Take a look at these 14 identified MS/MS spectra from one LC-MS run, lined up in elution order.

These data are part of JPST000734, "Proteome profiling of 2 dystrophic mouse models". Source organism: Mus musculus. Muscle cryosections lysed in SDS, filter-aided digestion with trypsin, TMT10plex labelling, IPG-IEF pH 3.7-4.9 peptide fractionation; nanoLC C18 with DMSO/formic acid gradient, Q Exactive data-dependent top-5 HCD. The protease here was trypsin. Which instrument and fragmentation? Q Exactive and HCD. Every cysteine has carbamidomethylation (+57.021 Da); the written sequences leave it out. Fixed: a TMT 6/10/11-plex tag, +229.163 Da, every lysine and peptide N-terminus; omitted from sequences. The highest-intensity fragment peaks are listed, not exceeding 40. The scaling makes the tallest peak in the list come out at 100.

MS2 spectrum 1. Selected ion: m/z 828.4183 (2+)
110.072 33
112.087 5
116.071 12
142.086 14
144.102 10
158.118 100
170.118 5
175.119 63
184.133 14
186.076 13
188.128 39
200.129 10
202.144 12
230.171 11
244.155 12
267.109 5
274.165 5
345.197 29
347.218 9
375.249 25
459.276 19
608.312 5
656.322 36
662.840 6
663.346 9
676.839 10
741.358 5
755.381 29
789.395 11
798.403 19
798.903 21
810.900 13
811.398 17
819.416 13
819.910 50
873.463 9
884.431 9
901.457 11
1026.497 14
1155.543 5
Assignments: 175.119 y1+ | 755.381 y7+ | 884.431 y8+ | 1026.497 y10+ | 1155.543 y11+ | 656.322 y12++ | 345.197 b1+ | 901.457 b6+ | 608.312 b10++ | 676.839 b11++ | 741.358 b12++ | 873.463 a6+ | 819.416 prec-H2O++ | 819.910 prec-NH3++ | 267.109 int(HE) | 110.072 H immonium | 112.087 R-NH3 immonium | 230.171 cleaved tag
Suggested sequence: DREAAEGLGSHER (confidence 0.99)

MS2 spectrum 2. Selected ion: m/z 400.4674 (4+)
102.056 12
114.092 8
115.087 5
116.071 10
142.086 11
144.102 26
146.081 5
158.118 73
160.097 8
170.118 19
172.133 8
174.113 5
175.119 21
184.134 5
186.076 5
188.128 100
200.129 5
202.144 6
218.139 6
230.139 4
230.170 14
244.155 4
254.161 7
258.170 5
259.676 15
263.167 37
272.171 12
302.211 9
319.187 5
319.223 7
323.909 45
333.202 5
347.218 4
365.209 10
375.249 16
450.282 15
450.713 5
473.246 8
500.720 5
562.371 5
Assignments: 175.119 y1+ | 272.171 y2+ | 263.167 y4++ | 365.209 b4++ | 473.246 b6++ | 254.161 y2-H2O+ | 102.056 E immonium | 230.170 cleaved tag
Suggested sequence: IRDDSEEPRPR (confidence 0.99)

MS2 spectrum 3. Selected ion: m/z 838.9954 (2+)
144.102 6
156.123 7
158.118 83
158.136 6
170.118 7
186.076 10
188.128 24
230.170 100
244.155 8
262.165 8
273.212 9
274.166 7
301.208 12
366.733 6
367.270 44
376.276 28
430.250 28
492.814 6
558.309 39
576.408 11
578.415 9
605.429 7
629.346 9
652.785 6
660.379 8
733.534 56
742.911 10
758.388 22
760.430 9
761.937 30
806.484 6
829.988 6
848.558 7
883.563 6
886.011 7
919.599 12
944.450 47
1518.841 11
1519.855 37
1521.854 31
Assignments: 376.276 y1+ | 733.534 y2+ | 848.558 y3+ | 919.599 y4+ | 301.208 b1+ | 430.250 b2+ | 558.309 b3+ | 629.346 b4+ | 758.388 b5+ | 944.450 b7+ | 273.212 a1+ | 829.988 prec-H2O++ | 230.170 cleaved tag
Suggested sequence: AEQAEADKK (confidence 0.99)

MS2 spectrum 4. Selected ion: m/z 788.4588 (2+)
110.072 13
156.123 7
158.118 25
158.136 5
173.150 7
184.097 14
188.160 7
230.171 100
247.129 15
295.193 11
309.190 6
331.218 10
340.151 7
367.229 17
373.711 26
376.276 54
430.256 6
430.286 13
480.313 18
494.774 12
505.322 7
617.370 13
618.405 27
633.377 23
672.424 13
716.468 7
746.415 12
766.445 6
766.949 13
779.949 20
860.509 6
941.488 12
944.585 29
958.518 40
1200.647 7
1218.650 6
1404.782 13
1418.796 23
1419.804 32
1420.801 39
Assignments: 376.276 y1+ | 505.322 y2+ | 618.405 y3+ | 331.218 b1+ | 430.286 b2+ | 958.518 b6+ | 1200.647 b8+ | 941.488 b6-NH3+ | 779.949 prec-NH3++ | 230.171 cleaved tag
Suggested sequence: TVQREDIEK (confidence 0.99)

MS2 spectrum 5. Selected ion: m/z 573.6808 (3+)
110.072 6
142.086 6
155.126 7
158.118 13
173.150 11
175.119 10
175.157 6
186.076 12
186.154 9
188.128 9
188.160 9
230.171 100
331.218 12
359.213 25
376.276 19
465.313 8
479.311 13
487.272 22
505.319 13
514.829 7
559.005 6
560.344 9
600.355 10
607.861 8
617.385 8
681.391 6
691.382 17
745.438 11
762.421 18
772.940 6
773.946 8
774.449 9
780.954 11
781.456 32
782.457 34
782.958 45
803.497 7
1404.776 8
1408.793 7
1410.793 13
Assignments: 376.276 y1+ | 505.319 y2+ | 691.382 y4+ | 762.421 y5+ | 560.344 y6++ | 359.213 b1+ | 487.272 b2+ | 600.355 b3+ | 479.311 b4++ | 514.829 b5++ | 607.861 b7++ | 331.218 a1+ | 230.171 cleaved tag
Suggested sequence: EQIKAGEEK (confidence 0.99)

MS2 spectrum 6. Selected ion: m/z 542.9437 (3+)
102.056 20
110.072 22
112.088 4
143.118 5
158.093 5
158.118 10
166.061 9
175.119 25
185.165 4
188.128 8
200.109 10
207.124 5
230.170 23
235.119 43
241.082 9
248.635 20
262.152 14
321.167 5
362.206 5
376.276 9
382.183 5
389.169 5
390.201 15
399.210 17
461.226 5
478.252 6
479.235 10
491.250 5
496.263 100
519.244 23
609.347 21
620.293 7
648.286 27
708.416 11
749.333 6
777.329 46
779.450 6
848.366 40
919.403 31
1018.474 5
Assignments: 175.119 y1+ | 262.152 y2+ | 399.210 y3+ | 200.109 y3++ | 496.263 y4+ | 248.635 y4++ | 609.347 y5+ | 708.416 y6+ | 779.450 y7+ | 390.201 b1+ | 519.244 b2+ | 648.286 b3+ | 777.329 b4+ | 848.366 b5+ | 919.403 b6+ | 1018.474 b7+ | 158.093 y1-NH3+ | 382.183 y3-NH3+ | 478.252 y4-H2O+ | 479.235 y4-NH3+ | 362.206 a1+ | 491.250 a2+ | 620.293 a3+ | 749.333 a4+ | 207.124 int(PH-CO) | 235.119 int(PH) | 102.056 E immonium | 110.072 H immonium | 112.088 R-NH3 immonium | 230.170 cleaved tag
Suggested sequence: CEEEAAVLPHSR (confidence 0.99)

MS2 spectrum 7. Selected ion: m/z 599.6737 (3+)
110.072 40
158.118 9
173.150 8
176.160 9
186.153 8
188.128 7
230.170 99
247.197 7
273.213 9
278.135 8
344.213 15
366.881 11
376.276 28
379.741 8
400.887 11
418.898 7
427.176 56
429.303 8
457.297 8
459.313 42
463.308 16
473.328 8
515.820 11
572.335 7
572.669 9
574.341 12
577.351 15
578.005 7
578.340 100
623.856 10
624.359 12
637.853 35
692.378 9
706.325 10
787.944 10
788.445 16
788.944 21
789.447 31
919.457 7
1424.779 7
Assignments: 376.276 y1+ | 344.213 b1+ | 457.297 b2+ | 515.820 b5++ | 637.853 b7++ | 459.313 y2-CH4SO+ | 574.341 y3-CH4SO+ | 919.457 y6-CH4SO+ | 429.303 a2+ | 578.340 prec-CH4SO+++ | 230.170 cleaved tag
Suggested sequence: NLKSEEDM(ox)K (confidence 0.90)

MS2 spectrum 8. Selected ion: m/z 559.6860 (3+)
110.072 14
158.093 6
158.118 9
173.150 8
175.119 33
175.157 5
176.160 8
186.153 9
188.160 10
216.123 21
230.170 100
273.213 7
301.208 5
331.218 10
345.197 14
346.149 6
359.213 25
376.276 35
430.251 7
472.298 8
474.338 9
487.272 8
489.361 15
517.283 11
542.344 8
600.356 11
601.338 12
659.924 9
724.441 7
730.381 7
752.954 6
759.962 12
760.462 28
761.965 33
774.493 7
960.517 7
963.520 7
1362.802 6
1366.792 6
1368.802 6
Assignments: 376.276 y1+ | 489.361 y2+ | 474.338 y4++ | 659.924 y7++ | 359.213 b1+ | 472.298 b2+ | 601.338 b3+ | 730.381 b4+ | 331.218 a1+ | 230.170 cleaved tag
Suggested sequence: ELEETKLK (confidence 0.99)

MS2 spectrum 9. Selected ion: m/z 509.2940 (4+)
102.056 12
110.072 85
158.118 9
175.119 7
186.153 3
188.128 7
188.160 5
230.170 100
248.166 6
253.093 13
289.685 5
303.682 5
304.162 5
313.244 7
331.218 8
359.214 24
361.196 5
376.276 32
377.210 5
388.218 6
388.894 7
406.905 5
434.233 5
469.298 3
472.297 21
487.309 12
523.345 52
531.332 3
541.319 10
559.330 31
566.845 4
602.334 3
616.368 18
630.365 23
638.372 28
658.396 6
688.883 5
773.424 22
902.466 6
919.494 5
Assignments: 376.276 y1+ | 523.345 y2+ | 638.372 y3+ | 388.218 y4++ | 566.845 y5++ | 688.883 y7++ | 359.214 b1+ | 472.297 b2+ | 559.330 b3+ | 658.396 b4+ | 773.424 b5+ | 902.466 b6+ | 630.365 b7++ | 541.319 b3-H2O+ | 331.218 a1+ | 531.332 a3+ | 253.093 int(HD) | 469.298 int(EK-H2O) | 487.309 int(EK) | 602.334 int(DEK) | 102.056 E immonium | 110.072 H immonium | 230.170 cleaved tag
Suggested sequence: EISVDEKHDFK (confidence 0.99)

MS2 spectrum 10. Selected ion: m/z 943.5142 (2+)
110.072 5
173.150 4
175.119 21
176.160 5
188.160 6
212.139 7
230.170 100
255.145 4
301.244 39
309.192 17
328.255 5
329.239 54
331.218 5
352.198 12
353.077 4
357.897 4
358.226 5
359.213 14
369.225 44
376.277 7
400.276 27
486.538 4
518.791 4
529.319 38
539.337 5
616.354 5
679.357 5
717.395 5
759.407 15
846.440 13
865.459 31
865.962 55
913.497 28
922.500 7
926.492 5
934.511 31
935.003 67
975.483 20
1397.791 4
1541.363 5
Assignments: 175.119 y1+ | 369.225 y3+ | 679.357 y12++ | 329.239 b1+ | 400.276 b2+ | 529.319 b3+ | 616.354 b4+ | 717.395 b5+ | 846.440 b6+ | 975.483 b7+ | 759.407 b12++ | 255.145 y2-NH3+ | 352.198 y3-NH3+ | 301.244 a1+ | 934.511 prec-H2O++ | 935.003 prec-NH3++ | 230.170 cleaved tag
Suggested sequence: VAESTEEVSSLRPPR (confidence 0.99)

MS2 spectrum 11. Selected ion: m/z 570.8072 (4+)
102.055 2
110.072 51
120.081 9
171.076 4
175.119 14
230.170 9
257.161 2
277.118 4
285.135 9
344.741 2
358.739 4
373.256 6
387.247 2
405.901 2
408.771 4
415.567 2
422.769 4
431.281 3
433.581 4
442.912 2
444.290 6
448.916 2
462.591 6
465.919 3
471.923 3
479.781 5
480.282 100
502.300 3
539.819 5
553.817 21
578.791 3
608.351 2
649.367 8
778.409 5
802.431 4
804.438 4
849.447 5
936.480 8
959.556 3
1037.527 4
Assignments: 175.119 y1+ | 373.256 y3+ | 502.300 y4+ | 649.367 y5+ | 778.409 y6+ | 849.447 y7+ | 936.480 y8+ | 1037.527 y9+ | 358.739 b2++ | 387.247 b3++ | 422.769 b4++ | 959.556 b5+ | 480.282 b5++ | 553.817 b6++ | 448.916 b8+++ | 257.161 y2-NH3+ | 578.791 y10-H2O++ | 277.118 int(EF) | 285.135 int(FH) | 102.055 E immonium | 110.072 H immonium | 120.081 F immonium | 230.170 cleaved tag
Suggested sequence: KEGADFHTSAEFEVVR (confidence 0.99)

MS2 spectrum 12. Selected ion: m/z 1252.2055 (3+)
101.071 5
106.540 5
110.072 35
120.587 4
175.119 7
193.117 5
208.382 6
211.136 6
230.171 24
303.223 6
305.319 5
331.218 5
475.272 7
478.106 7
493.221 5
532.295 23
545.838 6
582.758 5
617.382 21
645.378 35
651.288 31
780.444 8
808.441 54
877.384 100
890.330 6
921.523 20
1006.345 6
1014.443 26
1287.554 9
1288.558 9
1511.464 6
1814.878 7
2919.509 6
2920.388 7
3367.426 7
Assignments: 175.119 y1+ | 493.221 y4+ | 651.288 y6+ | 877.384 y8+ | 1014.443 y9+ | 1287.554 y11+ | 331.218 b1+ | 475.272 b3+ | 532.295 b4+ | 645.378 b5+ | 808.441 b6+ | 921.523 b7+ | 303.223 a1+ | 617.382 a5+ | 780.444 a6+ | 101.071 Q immonium | 110.072 H immonium | 230.171 cleaved tag | 1288.558 y11+ isotope
Suggested sequence: TGSGLYLGQCELCECNGHSDLCHPETGACSR (confidence 0.90)

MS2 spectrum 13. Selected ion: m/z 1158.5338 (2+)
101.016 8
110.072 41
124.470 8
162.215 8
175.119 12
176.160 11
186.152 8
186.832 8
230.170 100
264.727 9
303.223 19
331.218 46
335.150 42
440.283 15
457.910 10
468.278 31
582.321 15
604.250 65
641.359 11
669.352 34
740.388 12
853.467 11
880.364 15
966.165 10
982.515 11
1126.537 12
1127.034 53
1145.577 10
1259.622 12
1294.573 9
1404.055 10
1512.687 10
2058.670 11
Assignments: 175.119 y1+ | 335.150 y2+ | 331.218 b1+ | 468.278 b2+ | 582.321 b3+ | 669.352 b4+ | 740.388 b5+ | 853.467 b6+ | 982.515 b7+ | 1145.577 b8+ | 1259.622 b9+ | 604.250 y5-CH4SO+ | 880.364 y7-CH4SO+ | 1512.687 y12-CH4SO+ | 303.223 a1+ | 440.283 a2+ | 641.359 a4+ | 1126.537 prec-CH4SO++ | 110.072 H immonium | 230.170 cleaved tag
Suggested sequence: THNSALEYNIFEGM(ox)ECR (confidence 0.99)

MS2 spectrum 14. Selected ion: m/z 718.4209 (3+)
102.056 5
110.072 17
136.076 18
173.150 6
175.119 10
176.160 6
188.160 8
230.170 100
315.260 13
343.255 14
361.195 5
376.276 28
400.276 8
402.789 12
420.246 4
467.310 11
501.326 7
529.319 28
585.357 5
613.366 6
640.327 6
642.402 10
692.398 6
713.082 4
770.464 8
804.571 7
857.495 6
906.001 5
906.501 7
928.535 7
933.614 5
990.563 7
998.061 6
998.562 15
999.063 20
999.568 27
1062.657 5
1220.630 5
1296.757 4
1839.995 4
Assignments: 376.276 y1+ | 804.571 y3+ | 402.789 y3++ | 933.614 y4+ | 467.310 y4++ | 1062.657 y5+ | 613.366 y6++ | 1296.757 y7+ | 692.398 y8++ | 906.001 y12++ | 343.255 b1+ | 400.276 b2+ | 529.319 b3+ | 642.402 b4+ | 770.464 b5+ | 857.495 b6+ | 928.535 b7+ | 1220.630 b9+ | 315.260 a1+ | 501.326 a3+ | 102.056 E immonium | 136.076 Y immonium | 230.170 cleaved tag | 906.501 y12++ isotope
Suggested sequence: LGELQSAYEEAKK (confidence 0.99)